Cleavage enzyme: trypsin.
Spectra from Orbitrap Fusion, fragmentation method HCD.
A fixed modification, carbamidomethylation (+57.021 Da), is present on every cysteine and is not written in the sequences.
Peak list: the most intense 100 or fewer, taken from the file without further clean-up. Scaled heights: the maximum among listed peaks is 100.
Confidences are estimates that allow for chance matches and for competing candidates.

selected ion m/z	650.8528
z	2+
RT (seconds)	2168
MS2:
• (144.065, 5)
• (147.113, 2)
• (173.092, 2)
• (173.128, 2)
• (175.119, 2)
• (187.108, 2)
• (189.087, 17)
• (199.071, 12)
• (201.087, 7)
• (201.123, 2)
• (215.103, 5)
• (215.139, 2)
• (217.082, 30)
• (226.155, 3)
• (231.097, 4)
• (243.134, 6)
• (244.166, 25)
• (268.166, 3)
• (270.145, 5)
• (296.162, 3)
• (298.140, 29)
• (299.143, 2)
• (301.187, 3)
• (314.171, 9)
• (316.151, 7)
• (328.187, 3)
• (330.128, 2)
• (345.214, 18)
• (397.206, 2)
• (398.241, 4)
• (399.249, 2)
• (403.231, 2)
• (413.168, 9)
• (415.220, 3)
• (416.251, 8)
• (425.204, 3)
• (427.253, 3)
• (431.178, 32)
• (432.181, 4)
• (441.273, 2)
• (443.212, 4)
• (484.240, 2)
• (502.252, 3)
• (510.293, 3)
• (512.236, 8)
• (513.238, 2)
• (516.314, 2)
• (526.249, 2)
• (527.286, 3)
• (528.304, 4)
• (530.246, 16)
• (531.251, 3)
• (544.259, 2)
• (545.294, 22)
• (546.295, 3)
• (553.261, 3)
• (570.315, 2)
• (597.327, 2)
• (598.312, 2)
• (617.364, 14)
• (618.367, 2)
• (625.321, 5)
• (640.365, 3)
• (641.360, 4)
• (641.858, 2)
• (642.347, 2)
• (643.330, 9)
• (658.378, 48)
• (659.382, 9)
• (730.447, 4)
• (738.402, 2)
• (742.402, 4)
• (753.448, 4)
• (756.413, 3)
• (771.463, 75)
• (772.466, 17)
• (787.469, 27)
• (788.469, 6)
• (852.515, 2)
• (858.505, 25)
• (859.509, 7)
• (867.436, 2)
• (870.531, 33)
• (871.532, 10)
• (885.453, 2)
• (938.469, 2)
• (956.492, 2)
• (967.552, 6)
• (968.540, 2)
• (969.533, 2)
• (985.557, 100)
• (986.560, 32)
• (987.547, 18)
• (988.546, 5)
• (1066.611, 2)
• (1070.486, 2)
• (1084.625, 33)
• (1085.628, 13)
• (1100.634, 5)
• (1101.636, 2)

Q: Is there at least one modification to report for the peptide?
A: No modification to report.

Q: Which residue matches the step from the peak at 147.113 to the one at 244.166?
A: The observed gap, 97.053, agrees with the residue mass of proline (P), 97.053.

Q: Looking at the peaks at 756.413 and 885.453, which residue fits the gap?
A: That is a gap of 129.040, so it matches glutamate (E) (residue mass 129.043).

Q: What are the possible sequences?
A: DTVDVLLEATPK (confidence 0.99)

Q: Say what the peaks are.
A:
147.113: y1
173.092: int AT
173.128: int TV-CO
187.108: int VD-CO
189.087: a2
199.071: b2-H2O
201.123: int TV
215.103: int VD
215.139: int LE-CO
217.082: b2
226.155: y2-H2O
243.134: int LE
244.166: y2
270.145: int ATP
298.140: b3-H2O
299.143: b3-H2O iso1
316.151: b3
328.187: y3-NH3
345.214: y3
398.241: y4-H2O
413.168: b4-H2O
415.220: int TVDV
416.251: y4
427.253: y8-NH3(2+)
431.178: b4
432.181: b4 iso1
441.273: int DVLL
502.252: a5
512.236: b5-H2O
513.238: b5-H2O iso1
527.286: y5-H2O
530.246: b5
531.251: b5 iso1
545.294: y5
546.295: y5 iso1
625.321: b6-H2O
640.365: y6-H2O
642.347: precursor-NH3(2+)
643.330: b6
658.378: y6
659.382: y6 iso1
738.402: b7-H2O
753.448: y7-H2O
756.413: b7
771.463: y7
772.466: y7 iso1
852.515: y8-H2O
870.531: y8
871.532: y8 iso1
885.453: b8
956.492: b9
967.552: y9-H2O
968.540: y9-NH3
985.557: y9
986.560: y9 iso1
1066.611: y10-H2O
1084.625: y10
1085.628: y10 iso1
Probable second peptide in the scan: EALEAGITLLDR, 2+, precursor 650.86. Ions: y1 175.119, b2 201.087, b3 314.171, y3 403.231, b4 443.212, y4 516.314, y5 617.364, y6 730.447, y7 787.469, y8 858.505, y9 987.547, y10 1100.634